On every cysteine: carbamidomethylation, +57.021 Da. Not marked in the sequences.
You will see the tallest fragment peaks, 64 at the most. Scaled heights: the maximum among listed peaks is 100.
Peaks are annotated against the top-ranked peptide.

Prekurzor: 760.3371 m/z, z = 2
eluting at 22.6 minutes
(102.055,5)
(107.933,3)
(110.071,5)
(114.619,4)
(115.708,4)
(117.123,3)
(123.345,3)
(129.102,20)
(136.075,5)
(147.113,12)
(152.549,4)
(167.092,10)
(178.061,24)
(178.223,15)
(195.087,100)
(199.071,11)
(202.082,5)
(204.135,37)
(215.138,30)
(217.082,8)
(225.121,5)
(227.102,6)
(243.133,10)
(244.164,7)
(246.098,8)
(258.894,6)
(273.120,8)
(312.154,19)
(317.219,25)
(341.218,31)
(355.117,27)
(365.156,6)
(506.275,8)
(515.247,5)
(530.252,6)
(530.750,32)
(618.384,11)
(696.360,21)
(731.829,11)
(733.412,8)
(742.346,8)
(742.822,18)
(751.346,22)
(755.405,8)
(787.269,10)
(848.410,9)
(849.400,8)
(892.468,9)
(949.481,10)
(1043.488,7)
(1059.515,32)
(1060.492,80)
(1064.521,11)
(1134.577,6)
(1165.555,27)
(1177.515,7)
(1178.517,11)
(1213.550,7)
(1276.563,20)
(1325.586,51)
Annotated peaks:
147.113	y1 +K
204.135	y2 +G
317.219	y3 +L
618.384	y6 +TSL
733.412	y7 +D
949.481	y9 +TD
1064.521	y10 +D
1165.555	y11 +T
1325.586	y12 +C
731.829	y13^2+ +H
195.087	b2 +GH
355.117	b3 +C
787.269	b7
129.102	y1-H2O
167.092	a2
751.346	prec-H2O^2+
199.071	internal TD-H2O
217.082	internal TD
110.071	immonium H
Plausible peptides:
1) GHCTDTDDTSLLGK | 99%
Mods: only the fixed ones; Molecular formula: C60H98N18O26S; Calculated mass: 1518.6620 Da; Matched intensity: 45%; Cleavages seen: 10 of 13; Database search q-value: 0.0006; Observed mass: 1518.660 Da; Cleavage: one end was not made by the enzyme; Residues the ladder does not order: T6-D7, T9-L11

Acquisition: Experimental condition: run type: standard; material: synthetic tryptic peptide pool. Fragment spectra were generated by HCD and measured on Orbitrap Fusion ETD. These are synthetic peptides, not a digest.